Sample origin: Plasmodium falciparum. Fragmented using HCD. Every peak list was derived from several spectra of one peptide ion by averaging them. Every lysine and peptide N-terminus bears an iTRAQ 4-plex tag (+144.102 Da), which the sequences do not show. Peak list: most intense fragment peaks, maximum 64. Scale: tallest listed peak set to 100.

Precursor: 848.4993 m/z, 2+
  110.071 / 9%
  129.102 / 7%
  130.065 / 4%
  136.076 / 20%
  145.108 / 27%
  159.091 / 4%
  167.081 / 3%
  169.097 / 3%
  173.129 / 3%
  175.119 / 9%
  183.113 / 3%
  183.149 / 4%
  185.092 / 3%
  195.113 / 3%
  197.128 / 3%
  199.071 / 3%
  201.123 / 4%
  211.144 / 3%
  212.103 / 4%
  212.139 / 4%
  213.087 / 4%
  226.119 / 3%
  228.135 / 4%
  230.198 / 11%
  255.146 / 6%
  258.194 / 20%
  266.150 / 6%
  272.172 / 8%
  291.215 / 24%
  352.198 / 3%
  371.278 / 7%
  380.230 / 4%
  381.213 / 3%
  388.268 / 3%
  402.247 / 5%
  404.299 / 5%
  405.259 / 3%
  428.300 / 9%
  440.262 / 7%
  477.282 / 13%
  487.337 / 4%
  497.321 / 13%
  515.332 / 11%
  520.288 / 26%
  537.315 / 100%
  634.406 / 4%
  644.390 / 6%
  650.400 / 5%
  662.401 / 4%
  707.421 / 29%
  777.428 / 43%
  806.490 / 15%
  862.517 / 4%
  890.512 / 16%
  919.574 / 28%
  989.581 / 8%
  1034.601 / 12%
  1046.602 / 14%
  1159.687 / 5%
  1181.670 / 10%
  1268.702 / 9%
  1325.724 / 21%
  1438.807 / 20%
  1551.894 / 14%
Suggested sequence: LLGSFDLVGIPPAPR - secure
Molecular formula: C77[13C]3H130N19[15N]O20
Calculated mass: 1694.9841 Da
Share of listed intensity explained: 77%
Backbone bonds with an ion: 13 of 14
Assignments:
mz,ion
145.11,tag ion
169.10,int(PA)
175.12,y1
183.15,int(IP-CO)
195.11,int(PP)
211.14,int(IP)
230.20,a1
255.15,y2-NH3
258.19,b1
266.15,int(PPA)
272.17,y2
371.28,b2
428.30,b3
440.26,y4
487.34,a4
497.32,b4-H2O
515.33,b4
520.29,y5-NH3
537.32,y5
634.41,a5
644.39,b5-H2O
650.40,y6
662.40,b5
707.42,y7
777.43,b6
806.49,y8
862.52,a7
890.51,b7
919.57,y9
989.58,b8
1034.60,y10
1046.60,b9
1159.69,b10
1181.67,y11
1268.70,y12
1325.72,y13
1438.81,y14